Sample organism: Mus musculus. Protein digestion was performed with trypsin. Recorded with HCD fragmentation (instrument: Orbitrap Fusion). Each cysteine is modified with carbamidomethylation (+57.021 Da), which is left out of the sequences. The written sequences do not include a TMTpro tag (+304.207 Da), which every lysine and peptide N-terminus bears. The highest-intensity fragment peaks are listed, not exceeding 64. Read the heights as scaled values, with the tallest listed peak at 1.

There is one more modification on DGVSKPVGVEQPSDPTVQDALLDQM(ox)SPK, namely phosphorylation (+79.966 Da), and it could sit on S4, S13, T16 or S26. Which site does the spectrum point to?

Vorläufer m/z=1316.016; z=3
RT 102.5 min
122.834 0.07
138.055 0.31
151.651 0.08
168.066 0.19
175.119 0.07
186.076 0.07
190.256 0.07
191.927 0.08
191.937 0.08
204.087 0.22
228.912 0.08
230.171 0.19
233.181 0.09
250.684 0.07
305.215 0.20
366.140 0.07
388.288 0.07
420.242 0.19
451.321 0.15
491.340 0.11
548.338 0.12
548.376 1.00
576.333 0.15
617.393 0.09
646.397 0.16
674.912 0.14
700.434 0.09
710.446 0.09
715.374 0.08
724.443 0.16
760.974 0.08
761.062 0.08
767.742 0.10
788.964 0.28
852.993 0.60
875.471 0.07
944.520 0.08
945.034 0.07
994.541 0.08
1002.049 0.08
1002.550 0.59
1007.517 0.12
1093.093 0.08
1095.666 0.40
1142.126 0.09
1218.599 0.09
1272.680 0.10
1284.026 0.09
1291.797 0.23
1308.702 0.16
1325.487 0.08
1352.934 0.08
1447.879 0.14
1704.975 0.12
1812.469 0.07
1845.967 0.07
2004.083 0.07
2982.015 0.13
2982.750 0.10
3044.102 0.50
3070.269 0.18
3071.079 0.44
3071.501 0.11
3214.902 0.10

When tested against y3 at 715.374 and b19(2+) at 1272.680, the placement at S26 holds and the placement at T16 does not. Take y3 at 715.374, b14(2+) at 1002.550 and b19(2+) at 1272.680: this evidence fits S26 and not S13. Putting the modification on S26 matches b11(2+) at 852.993, b14(2+) at 1002.550 and b5 at 1095.666; putting it on S4 does not. Position of the modification: S26. Written out: DGVSKPVGVEQPSDPTVQDALLDQM(ox)S(ph)PK.

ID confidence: 99%
Marked peaks:
m/z 305.215: tag ion
m/z 420.242: b1
m/z 451.321: y1
m/z 548.338: b5(2+)
m/z 548.376: y2
m/z 576.333: b3
m/z 617.393: y3-98
m/z 646.397: b7(2+)
m/z 674.912: b8(2+)
m/z 715.374: y3
m/z 724.443: b9(2+)
m/z 788.964: b10(2+)
m/z 852.993: b11(2+)
m/z 945.034: b13(2+)
m/z 1002.550: b14(2+)
m/z 1007.517: y6-98
m/z 1093.093: b16-17(2+)
m/z 1095.666: b5
m/z 1142.126: b17-18(2+)
m/z 1272.680: b19(2+)
m/z 1291.797: b7
m/z 1447.879: b9
m/z 1704.975: b11
m/z 2004.083: b14